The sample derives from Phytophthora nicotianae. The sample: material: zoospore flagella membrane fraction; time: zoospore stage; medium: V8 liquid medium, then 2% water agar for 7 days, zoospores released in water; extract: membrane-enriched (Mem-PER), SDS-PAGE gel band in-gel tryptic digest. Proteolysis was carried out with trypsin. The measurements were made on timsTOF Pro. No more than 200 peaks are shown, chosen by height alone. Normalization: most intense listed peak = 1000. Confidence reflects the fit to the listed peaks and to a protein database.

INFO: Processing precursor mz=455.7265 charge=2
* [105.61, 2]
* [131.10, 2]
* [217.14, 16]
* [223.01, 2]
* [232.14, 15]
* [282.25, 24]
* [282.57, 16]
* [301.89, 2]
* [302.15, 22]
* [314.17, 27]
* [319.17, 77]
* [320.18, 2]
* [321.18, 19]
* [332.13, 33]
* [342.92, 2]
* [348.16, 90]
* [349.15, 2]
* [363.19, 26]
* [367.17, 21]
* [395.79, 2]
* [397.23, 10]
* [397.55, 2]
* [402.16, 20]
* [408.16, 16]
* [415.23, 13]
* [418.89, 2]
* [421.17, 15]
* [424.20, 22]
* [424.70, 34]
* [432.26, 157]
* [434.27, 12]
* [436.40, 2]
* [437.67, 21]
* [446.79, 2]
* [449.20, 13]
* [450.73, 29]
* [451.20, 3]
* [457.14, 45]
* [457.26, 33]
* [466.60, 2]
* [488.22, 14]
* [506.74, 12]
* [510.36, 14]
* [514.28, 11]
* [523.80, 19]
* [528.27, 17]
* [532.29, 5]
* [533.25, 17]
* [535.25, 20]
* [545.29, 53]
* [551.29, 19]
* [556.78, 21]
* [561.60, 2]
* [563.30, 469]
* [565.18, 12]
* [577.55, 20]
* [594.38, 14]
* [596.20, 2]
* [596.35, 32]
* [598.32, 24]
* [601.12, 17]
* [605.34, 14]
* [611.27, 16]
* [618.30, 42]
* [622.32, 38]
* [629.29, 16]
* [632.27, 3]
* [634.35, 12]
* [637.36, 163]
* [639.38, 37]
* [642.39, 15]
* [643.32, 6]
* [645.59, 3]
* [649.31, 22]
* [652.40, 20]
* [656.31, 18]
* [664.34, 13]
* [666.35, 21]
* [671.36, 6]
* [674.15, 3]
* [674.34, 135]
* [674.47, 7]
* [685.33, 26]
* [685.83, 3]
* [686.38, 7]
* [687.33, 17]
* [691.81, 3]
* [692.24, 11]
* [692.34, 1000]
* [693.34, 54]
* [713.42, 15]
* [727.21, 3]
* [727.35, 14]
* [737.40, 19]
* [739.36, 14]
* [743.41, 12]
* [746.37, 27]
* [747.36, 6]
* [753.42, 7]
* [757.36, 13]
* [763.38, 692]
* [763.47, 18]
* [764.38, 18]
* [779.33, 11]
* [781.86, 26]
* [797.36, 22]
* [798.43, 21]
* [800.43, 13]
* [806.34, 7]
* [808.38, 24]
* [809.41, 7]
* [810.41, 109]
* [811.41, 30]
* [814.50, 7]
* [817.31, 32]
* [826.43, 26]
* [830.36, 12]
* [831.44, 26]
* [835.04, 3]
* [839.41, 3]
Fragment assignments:
ion	m/z
y2 +GR	232.14
y3 +S	319.17
y4 +I	432.26
y5 +M	563.30
y6 +E	692.34
y7 +A	763.38
b3 +FAE	348.16
y3-NH3	302.15
y4-NH3	415.23
y5-H2O	545.29
y6-H2O	674.34
int(AEM)	332.13
y6 iso1	693.34
y7 iso1	764.38
Matches:
1) FAEMISGR, probability 99%
Modified residues: none; Elemental formula: C39H63N11O12S; Calculated monoisotopic mass: 909.4378 Da; Precursor mass error: +0.7 ppm; Explained intensity: 61%; Cleavages seen: 6 of 7; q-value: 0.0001